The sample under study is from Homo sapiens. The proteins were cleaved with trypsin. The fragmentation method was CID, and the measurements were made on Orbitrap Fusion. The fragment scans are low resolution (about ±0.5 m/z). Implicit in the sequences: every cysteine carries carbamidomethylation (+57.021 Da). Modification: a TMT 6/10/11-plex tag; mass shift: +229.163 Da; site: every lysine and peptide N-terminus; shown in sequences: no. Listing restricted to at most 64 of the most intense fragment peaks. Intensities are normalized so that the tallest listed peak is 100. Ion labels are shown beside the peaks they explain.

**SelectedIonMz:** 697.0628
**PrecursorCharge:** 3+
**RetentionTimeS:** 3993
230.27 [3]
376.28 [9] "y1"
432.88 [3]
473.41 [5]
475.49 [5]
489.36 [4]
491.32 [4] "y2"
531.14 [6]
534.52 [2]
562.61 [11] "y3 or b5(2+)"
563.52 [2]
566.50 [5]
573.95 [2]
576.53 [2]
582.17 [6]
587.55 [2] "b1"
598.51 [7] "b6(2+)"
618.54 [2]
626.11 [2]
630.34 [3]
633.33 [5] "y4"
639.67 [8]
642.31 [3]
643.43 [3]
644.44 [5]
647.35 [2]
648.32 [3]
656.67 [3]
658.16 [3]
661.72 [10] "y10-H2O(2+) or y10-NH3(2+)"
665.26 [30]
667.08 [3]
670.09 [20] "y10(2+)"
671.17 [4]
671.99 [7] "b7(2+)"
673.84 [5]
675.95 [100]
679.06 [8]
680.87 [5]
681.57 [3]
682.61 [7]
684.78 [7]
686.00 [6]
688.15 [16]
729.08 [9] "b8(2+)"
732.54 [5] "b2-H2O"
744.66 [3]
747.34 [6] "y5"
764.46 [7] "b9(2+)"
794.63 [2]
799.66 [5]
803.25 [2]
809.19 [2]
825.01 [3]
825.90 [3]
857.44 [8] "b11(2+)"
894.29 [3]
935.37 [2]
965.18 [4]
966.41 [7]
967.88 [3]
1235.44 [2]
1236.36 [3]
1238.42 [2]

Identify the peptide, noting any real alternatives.
KYNIM[+15.9949]AFNAADK 99%

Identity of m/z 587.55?
m/z: 587.55 | Ion: b1 | Description: the first residue (K), charge 1+

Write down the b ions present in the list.
b1, b6, b7, b8, b9 and b11.

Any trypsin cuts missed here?
Yes; the enzyme missed 1, after K1.

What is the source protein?
General transcription factor IIF subunit 1 (GTF2F1, P35269), residues 25 to 36.